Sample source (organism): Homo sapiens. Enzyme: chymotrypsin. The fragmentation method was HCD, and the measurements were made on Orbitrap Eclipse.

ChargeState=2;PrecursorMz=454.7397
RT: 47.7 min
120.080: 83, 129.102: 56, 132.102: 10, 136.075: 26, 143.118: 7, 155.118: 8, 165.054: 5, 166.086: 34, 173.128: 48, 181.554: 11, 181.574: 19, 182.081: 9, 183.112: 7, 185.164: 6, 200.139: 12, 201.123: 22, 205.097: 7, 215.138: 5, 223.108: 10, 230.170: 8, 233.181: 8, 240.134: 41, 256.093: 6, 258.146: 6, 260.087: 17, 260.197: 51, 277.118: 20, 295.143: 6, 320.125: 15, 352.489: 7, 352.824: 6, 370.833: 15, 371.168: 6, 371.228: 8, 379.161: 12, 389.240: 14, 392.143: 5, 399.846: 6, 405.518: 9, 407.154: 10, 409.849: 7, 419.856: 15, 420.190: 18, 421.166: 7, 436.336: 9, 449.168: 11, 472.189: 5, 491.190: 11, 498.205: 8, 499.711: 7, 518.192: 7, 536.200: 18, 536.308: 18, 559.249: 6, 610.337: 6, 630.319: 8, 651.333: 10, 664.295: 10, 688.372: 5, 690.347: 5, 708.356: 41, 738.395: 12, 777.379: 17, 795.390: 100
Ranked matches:
1. LSGDFEKL, probability 99%
Mods: none | Chemical formula: C41H65N9O14 | Error: -0.3 ppm | Share of listed intensity explained: 55% | Cleavages seen: 7 of 7 | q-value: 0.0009 | From protein: Annexin A6 (ANXA6, P08133) | Residues: 234-241 | Taxon: Homo sapiens | Neutral mass: 907.465 Da | Specificity: one end was not made by the enzyme
Annotated peaks: [(795.390, "y(7)"), (120.080, "F immonium"), (260.197, "y(2)"), (173.128, "a(2)"), (240.134, "b(3)-H2O"), (708.356, "y(6)"), (201.123, "b(2)"), (277.118, "internal FE"), (536.308, "y(4)"), (260.087, "internal SGD"), (777.379, "b(7)"), (320.125, "internal GDF"), (389.240, "y(3)"), (449.168, "internal GDFE"), (407.154, "internal SGDF"), (132.102, "y(1)"), (651.333, "y(5)"), (371.228, "y(3)-H2O"), (183.112, "b(2)-H2O"), (258.146, "b(3)"), (392.143, "internal DFE"), (690.347, "y(6)-H2O")]